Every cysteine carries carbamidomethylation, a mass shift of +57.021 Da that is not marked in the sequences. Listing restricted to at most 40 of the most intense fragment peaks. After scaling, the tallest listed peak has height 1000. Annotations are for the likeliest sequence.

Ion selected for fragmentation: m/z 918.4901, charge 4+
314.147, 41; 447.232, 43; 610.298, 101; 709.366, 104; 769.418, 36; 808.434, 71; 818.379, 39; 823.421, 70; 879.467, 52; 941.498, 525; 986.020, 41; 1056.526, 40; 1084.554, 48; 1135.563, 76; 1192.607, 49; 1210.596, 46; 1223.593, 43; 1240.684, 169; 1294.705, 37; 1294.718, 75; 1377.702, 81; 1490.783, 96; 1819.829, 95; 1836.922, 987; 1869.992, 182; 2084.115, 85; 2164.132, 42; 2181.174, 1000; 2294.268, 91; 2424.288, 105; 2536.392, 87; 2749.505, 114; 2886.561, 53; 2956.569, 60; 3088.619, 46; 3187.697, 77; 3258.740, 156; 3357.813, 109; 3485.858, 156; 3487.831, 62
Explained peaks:
ion	m/z
y8	941.498
y9	1056.526
y16	1869.992
y17 2+	986.020
y18	2084.115
y19	2181.174
y20	2294.268
y21 3+	808.434
y22	2536.392
y25	2749.505
y26	2886.561
y28	3088.619
y29	3187.697
y30	3258.740
y31	3357.813
y33	3485.858
b4	314.147
b13	1135.563
b15	1377.702
b16	1490.783
y19-NH3	2164.132
Proposed sequence: GQGAVAVMAHGGVIELPITPQRPVHVDPQAYVAHR (probable, 90%)
Chemical formula: C163H260N50O45S; Residues whose order the peaks leave open: G1-Q2, G3-A4, M8-A9, G11-V13, P20-V26, P28-R35

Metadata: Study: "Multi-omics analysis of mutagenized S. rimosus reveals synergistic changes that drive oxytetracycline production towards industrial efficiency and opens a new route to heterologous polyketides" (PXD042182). Species of origin: Streptomyces rimosus subsp. rimosus. Sample conditions: material: cells. Digestion enzyme: trypsin. Acquisition instrument: Q Exactive HF. Where isotope peaks gave a fragment's charge, it was converted to its singly charged m/z.